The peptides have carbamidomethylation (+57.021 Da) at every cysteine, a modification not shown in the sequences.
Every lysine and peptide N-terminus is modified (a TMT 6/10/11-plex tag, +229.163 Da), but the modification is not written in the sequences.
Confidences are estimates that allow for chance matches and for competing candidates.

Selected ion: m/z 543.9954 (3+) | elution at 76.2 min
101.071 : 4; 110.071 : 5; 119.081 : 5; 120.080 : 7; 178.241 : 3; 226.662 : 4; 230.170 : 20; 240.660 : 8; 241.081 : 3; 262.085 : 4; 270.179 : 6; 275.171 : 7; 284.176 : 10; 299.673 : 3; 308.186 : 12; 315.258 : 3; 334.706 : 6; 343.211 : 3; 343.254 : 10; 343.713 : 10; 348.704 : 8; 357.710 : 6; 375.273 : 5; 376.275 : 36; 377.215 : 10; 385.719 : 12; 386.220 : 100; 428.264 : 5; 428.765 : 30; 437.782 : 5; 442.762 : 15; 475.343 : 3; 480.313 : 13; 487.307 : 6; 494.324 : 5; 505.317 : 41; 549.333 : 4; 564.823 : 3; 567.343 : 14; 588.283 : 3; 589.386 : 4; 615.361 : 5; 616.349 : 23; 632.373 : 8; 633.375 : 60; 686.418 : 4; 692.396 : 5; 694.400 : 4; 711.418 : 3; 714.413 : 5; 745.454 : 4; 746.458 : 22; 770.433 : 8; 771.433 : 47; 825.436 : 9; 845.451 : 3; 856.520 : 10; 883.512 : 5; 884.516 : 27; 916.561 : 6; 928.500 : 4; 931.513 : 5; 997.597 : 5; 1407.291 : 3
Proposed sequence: IHSFGLIQEK (confidence 99%)
Formula: C70[13C]8H126N16[15N]2O19; Monoisotopic mass: 1628.9656 Da; Error: -0.7 ppm; Share of listed intensity explained: 75%; Cleavages seen: 9 of 9; Protein match: Very long-chain specific acyl-CoA dehydrogenase, mitochondrial (ACADVL, A0ABI7XNW4); Location: 373-382; Observed mass: 1628.964 Da; Order not fixed by the main ion series: none
Fragment annotation: 101.071 immonium Q, 110.071 immonium H, 120.080 immonium F, 230.170 whole tag, 240.660 b2++, 275.171 b3-H2O++, 284.176 b3++, 308.186 y3-H2O++, 315.258 a1, 343.254 b1, 348.704 b4-H2O++, 357.710 b4++, 376.275 y1, 377.215 b5-H2O++, 386.220 b5++, 442.762 b6++, 480.313 b2, 487.307 y2-H2O, 505.317 y2, 549.333 b3-H2O, 567.343 b3, 615.361 y3-H2O, 616.349 y3-NH3, 633.375 y3, 686.418 a4, 714.413 b4, 746.458 y4, 771.433 b5, 856.520 a6, 884.516 b6, 916.561 y6, 997.597 b7

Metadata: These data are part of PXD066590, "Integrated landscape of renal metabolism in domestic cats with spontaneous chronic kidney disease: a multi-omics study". The sample comes from Felis catus. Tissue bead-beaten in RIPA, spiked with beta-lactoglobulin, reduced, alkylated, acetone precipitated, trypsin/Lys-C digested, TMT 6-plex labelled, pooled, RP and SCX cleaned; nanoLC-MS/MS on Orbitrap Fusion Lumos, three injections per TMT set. Experimental condition: material: kidney medulla. The protein sample was treated with trypsin for digestion. Instrument: Orbitrap Fusion Lumos.